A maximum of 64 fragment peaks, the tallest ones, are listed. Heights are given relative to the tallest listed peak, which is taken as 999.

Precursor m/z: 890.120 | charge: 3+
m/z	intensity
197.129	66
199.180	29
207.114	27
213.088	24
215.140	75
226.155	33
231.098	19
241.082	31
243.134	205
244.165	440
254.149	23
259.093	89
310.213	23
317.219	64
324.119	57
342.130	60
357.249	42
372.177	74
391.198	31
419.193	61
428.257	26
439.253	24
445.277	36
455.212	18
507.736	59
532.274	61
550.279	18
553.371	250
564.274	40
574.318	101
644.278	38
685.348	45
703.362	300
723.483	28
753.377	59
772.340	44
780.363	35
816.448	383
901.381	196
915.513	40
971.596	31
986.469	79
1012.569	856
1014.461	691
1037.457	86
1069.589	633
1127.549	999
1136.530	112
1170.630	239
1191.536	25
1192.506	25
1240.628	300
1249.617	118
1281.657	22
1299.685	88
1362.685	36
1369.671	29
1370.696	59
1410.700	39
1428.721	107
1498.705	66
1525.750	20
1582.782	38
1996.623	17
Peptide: AYNSAHQELIIEETGPVIEEQGIK, 99%
Elemental formula: C117H186N30O41
Calculated mass: 2667.3392 Da
Bond coverage: 16 of 23
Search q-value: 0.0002
Source protein: DNA repair and recombination protein RadA (radA3, A0A060HNS0)
Location: 215-238
Order taken from the database: A1-H6, G22-K24
Ions assigned: 197.13 = internal PV, 207.11 = a_2, 213.09 = internal ET-H2O, 215.14 = internal EL-CO, 231.10 = internal ET, 241.08 = internal EE-H2O, 243.13 = internal EL, 254.15 = internal GPV, 259.09 = internal EE, 310.21 = internal PVI, 317.22 = y_3, 372.18 = internal IEE, 428.26 = y_4-NH3, 439.25 = internal PVIE, 445.28 = y_4, 507.74 = b_9^2, 564.27 = b_10^2, 574.32 = y_5, 644.28 = b_6, 685.35 = b_12^2, 703.36 = y_6, 772.34 = b_7, 816.45 = y_7, 901.38 = b_8, 915.51 = y_8, 986.47 = a_9, 1012.57 = y_9, 1014.46 = b_9, 1069.59 = y_10, 1127.55 = b_10, 1170.63 = y_11, 1240.63 = b_11, 1281.66 = y_12-H2O, 1299.69 = y_12, 1369.67 = b_12, 1410.70 = y_13-H2O, 1428.72 = y_13, 1498.71 = b_13

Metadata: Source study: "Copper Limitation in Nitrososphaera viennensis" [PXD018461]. Species: Nitrososphaera viennensis EN76. The sample: strain: EN76; material: cells; treatment: copper limitation (TETA chelator); time: 13 days; extract: TRIzol protein extract. Digestion protease: trypsin. The mass spectrometer was Q Exactive Plus. The peak lists were processed by MaxQuant, which moves fragments of known charge to their 1+ m/z.